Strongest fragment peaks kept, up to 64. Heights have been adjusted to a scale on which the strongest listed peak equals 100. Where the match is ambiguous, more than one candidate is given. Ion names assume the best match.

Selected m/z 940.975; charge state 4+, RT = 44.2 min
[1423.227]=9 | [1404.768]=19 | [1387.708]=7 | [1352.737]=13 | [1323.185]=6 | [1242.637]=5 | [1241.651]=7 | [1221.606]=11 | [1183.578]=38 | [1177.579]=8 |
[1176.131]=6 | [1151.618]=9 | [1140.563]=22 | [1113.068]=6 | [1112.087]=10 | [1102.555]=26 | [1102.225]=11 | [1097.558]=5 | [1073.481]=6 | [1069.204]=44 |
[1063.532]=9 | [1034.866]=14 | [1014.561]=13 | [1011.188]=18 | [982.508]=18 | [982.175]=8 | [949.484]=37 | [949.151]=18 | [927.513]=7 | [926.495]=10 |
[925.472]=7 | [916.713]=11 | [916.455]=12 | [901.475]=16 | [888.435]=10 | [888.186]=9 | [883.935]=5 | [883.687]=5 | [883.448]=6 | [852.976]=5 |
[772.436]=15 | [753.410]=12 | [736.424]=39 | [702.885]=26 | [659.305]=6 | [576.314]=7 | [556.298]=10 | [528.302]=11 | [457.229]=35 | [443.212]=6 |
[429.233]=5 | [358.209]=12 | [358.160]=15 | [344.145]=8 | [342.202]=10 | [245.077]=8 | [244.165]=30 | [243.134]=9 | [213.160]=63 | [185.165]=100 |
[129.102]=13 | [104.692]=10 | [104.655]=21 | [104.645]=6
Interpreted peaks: 244.165 y2; 358.209 y3; 772.436 y7; 901.475 y8; 1014.561 y9; 1151.618 y10; 576.314 y10++; 1404.768 y13; 702.885 y13++; 753.410 y14++; 852.976 y16++; 1112.087 y20++; 1176.131 y21++; 1241.651 y22++; 1323.185 y23++; 1387.708 y24++; 925.472 y24+++; 1423.227 y25++; 949.151 y25+++; 982.175 y26+++; 1011.188 y27+++; 1034.866 y28+++; 1069.204 y29+++; 1102.225 y30+++; 1140.563 y31+++; 1183.578 y32+++; 213.160 b2; 342.202 b3; 457.229 b4; 556.298 b5; 659.305 b6; 916.455 b9; 129.102 y1-H2O; 982.508 y18-NH3++; 185.165 a2; 429.233 a4; 528.302 a5; 243.134 internal LE; 245.077 internal ED; 344.145 internal EDV; 358.160 internal LED; 949.484 y25+++ isotope; 1102.555 y30+++ isotope
Top candidate: VLEDVCASVAEYMKNQEFAKTPGVHLEGPFINPK
Confidence: 99%
Modifications: none; Monoisotopic mass: 3759.8641 Da; Backbone bonds with an ion: 22 of 33; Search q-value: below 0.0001; Protein's organism: Akkermansia muciniphila; Residues the ladder does not order: V1-L2, N15-F18, A19-K20, P22-V24, G28-I31, P33-K34

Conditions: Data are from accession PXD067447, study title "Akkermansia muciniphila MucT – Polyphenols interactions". Species: Akkermansia muciniphila ATCC BAA-835. Conditions of this sample: strain: MucT (ATCC BAA-835); material: cells; medium: basal medium; treatment: vehicle control; time: 21 h. Proteins were subjected to digestion with trypsin. Fragment spectra were generated by HCD and measured on Orbitrap Exploris 480.